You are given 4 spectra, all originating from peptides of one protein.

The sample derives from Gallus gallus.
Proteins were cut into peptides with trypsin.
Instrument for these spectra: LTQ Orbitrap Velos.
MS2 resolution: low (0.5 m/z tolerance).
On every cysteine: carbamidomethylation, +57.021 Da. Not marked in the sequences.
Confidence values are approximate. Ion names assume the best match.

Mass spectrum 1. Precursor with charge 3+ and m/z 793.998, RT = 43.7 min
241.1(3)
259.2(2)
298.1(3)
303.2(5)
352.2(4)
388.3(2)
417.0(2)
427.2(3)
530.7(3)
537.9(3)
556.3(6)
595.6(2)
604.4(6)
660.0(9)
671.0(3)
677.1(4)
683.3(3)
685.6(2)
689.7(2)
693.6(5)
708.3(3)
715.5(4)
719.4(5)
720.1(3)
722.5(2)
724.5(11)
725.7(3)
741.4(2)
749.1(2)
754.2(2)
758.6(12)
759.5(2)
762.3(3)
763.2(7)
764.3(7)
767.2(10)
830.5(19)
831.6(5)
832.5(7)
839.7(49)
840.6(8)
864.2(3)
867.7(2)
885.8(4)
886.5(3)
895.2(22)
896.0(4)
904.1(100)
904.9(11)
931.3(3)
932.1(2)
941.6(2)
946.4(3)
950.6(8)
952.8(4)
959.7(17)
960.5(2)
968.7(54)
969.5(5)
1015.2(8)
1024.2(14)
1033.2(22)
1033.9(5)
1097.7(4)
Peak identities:
303.2 y2 +KR
604.4 y5 +EGD
719.4 y6 +D
595.6 y10²⁺
660.0 y11²⁺ +E
724.5 y12²⁺ +E
839.7 y14²⁺ +ET
904.1 y15²⁺ +E
968.7 y16²⁺ +E
1033.2 y17²⁺ +E
1097.7 y18²⁺ +E
830.5 y14-H2O²⁺
895.2 y15-H2O²⁺
959.7 y16-H2O²⁺
1024.2 y17-H2O²⁺
427.2 b4-H2O
556.3 b5-H2O
Proposed peptides:
* EGEEEEETEEEEVIDEGDKR [99%]

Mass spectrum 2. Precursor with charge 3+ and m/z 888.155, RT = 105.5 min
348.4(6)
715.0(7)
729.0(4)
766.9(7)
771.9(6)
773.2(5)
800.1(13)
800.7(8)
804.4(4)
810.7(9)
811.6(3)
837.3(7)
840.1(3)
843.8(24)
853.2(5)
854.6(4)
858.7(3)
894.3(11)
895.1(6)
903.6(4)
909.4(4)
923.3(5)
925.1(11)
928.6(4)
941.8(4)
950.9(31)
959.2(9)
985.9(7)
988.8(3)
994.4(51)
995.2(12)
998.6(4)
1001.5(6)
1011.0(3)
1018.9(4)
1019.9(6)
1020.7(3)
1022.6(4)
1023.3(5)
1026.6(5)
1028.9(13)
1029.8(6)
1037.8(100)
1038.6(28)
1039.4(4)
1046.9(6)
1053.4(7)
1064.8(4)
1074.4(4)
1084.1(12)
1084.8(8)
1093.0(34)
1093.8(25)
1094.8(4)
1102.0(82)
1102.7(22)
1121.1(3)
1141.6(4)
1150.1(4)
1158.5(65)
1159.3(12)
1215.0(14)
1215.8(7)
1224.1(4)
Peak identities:
715.0 y12²⁺
800.1 y14²⁺ +GL
843.8 y15²⁺ +S
894.3 y16²⁺ +T
950.9 y17²⁺ +L
994.4 y18²⁺ +S
1037.8 y19²⁺ +S
1158.5 y21²⁺ +LQ
1215.0 y22²⁺ +L
1064.8 b10
1028.9 y19-H2O²⁺ or y19-NH3²⁺
1102.0 y20²⁺ or b20²⁺
Proposed peptides:
* AYLLQSSLTSGLNLYDHLVNVLTK [99%]

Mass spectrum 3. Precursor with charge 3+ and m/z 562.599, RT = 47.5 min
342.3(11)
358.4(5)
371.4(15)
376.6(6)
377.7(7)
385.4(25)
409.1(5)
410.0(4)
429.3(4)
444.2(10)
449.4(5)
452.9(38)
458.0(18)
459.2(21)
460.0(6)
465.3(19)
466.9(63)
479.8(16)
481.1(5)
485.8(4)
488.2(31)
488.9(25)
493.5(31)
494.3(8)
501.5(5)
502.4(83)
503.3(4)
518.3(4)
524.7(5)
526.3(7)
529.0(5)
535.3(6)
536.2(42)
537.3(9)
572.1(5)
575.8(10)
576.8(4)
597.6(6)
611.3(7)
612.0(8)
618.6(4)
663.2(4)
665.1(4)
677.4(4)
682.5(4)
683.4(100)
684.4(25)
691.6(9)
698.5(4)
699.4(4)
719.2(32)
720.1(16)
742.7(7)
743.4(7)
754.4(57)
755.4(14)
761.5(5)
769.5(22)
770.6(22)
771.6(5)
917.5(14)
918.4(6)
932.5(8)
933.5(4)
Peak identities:
465.3 y4
536.2 y5 +A
683.4 y6 +F
342.3 y6²⁺
754.4 y7 +A
377.7 y7²⁺
917.5 y8 +Y
459.2 y8²⁺
698.5 b6
769.5 b7 +A
385.4 b7²⁺
932.5 b8 +Y
466.9 b8²⁺
502.4 b9²⁺ +A
575.8 b10²⁺ +F
611.3 b11²⁺ +A
691.6 b12²⁺ +C
770.6 b14²⁺ +GT
518.3 y5-H2O
526.3 b4-H2O
458.0 b8-H2O²⁺
537.3 y5 13C
684.4 y6 13C
755.4 y7 13C
918.4 y8 13C
933.5 b8 13C
Proposed peptides:
* SNRWPGAYAFACGTK [99%]

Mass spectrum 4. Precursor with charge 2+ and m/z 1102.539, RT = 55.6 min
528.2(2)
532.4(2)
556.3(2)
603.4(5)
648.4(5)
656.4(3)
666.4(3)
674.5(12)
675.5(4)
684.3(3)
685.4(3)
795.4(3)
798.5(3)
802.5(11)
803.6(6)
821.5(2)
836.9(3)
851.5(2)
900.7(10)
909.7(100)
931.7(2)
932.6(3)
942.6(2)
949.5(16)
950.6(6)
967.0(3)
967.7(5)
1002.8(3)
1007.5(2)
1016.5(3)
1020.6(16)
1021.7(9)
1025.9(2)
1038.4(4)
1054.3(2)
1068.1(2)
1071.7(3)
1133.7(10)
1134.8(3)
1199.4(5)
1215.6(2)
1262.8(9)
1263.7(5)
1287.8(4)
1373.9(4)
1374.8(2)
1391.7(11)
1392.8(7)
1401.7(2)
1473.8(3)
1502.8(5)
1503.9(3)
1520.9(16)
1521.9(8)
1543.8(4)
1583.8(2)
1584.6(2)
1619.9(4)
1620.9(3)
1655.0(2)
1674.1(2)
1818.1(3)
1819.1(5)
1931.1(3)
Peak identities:
532.4 y4
603.4 y5 +A
674.5 y6 +A
802.5 y7 +K
949.5 y8 +F
1020.6 y9 +A
1133.7 y10 +L
1262.8 y11 +E
1391.7 y12 +E
1520.9 y13 +E
1619.9 y14 +V
909.7 y16²⁺ +PT
967.0 y17²⁺ +D
684.3 b7
942.6 b9 +EE
931.7 y8-H2O
932.6 y8-NH3
1373.9 y12-H2O
900.7 y16-H2O²⁺
666.4 b7-H2O
795.4 b8-H2O
1583.8 b15-H2O
675.5 y6 13C
803.6 y7 13C
950.6 y8 13C
1021.7 y9 13C
1134.8 y10 13C
1263.7 y11 13C
1392.8 y12 13C
1521.9 y13 13C
1620.9 y14 13C
Proposed peptides:
* EAADPTVEEELAFKAAQEQK [99%]

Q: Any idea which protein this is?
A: Radial spoke head component 4A (LOC107049033, A0A8V0YSE6).

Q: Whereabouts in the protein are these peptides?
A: AYLLQSSLTSGLNLYDHLVNVLTK (149-172), EGEEEEETEEEEVIDEGDKR (306-325), SNRWPGAYAFACGTK (563-577), EAADPTVEEELAFKAAQEQK (614-633).

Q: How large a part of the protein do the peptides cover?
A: Sequence coverage: 79/660 residues, 12%.